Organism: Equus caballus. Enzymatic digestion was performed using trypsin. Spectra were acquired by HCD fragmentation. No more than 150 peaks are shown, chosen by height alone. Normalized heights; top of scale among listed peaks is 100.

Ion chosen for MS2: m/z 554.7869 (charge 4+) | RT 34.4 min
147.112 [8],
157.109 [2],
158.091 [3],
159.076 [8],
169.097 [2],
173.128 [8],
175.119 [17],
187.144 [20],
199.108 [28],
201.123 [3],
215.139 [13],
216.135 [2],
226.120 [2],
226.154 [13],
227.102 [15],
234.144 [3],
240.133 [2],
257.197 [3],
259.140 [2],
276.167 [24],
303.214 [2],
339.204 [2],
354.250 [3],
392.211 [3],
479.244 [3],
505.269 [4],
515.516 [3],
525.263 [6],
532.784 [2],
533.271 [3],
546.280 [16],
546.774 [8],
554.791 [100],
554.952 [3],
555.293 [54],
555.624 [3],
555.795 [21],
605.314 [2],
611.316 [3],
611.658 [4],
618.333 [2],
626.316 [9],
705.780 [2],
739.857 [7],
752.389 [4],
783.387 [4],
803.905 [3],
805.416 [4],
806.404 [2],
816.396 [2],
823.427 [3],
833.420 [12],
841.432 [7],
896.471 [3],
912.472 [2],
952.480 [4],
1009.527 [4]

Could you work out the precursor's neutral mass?
2215.118 Da, obtained as 4 × (m/z − 1.00728).

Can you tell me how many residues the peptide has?
21 residues long.

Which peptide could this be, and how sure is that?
{"SAPEPKKPEENPASKFSSASK": 0.99}

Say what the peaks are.
y(6)+ = 626.316, b(2)+ = 159.076, y(1)+ = 147.112, y(8)+ = 841.432, y(14)++ = 739.857, y(10)++ = 505.269, y(10)+ = 1009.527, y(5)+ = 479.244, y(15)++ = 803.905, internal PKK = 354.250, y(4)+ = 392.211, y(17)+++ = 611.316, y(2)+ = 234.144, y(8)-H2O+ = 823.427, y(9)+ = 912.472, y(2)-H2O+ = 216.135

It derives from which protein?
Eukaryotic translation initiation factor 4B (EIF4B, A0A5F5PKQ6), residues 533 to 553.

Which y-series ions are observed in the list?
y1, y2, y4, y5, y6, y8, y9, y10, y14, y15 and y17.